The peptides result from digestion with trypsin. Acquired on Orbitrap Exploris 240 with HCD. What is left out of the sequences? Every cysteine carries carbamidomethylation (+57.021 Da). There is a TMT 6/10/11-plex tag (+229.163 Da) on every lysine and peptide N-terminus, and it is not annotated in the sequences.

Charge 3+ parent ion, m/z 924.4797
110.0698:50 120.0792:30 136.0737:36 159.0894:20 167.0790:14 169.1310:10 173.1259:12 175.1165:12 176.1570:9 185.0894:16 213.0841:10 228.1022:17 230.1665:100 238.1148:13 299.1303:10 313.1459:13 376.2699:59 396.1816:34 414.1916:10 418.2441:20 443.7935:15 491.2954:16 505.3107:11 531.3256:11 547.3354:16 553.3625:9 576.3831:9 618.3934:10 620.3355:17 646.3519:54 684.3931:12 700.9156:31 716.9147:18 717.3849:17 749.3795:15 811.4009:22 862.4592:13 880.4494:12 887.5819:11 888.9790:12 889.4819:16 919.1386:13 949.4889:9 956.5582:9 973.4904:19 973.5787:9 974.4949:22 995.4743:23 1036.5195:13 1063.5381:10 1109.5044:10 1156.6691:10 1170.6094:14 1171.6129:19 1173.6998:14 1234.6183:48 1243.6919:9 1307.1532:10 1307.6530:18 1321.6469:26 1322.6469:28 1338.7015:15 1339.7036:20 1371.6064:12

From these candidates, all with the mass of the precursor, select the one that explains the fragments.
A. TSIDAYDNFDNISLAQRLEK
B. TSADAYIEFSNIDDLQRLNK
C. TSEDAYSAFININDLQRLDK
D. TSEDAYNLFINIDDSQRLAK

A: TSIDAYDNFDNISLAQRLEK. Matched b and y ions per candidate: 14 for A, 2 for B, 3 for C and 2 for D.

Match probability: 99%
Interpreted peaks:
| m/z | ion |
|---|---|
| 376.2699 | y1 |
| 505.3107 | y2 |
| 618.3934 | y3 |
| 973.5787 | y6 |
| 1173.6998 | y8 |
| 700.9156 | y10²⁺ |
| 888.9790 | y13²⁺ |
| 1063.5381 | y16²⁺ |
| 418.2441 | b2 |
| 531.3256 | b3 |
| 646.3519 | b4 |
| 717.3849 | b5 |
| 880.4494 | b6 |
| 995.4743 | b7 |
| 1371.6064 | b10 |
| 956.5582 | y6-NH3 |
| 1156.6691 | y8-NH3 |
| 120.0792 | immonium F |
| 136.0737 | immonium Y |
| 230.1665 | whole tag |
| 889.4819 | y13²⁺ iso1 |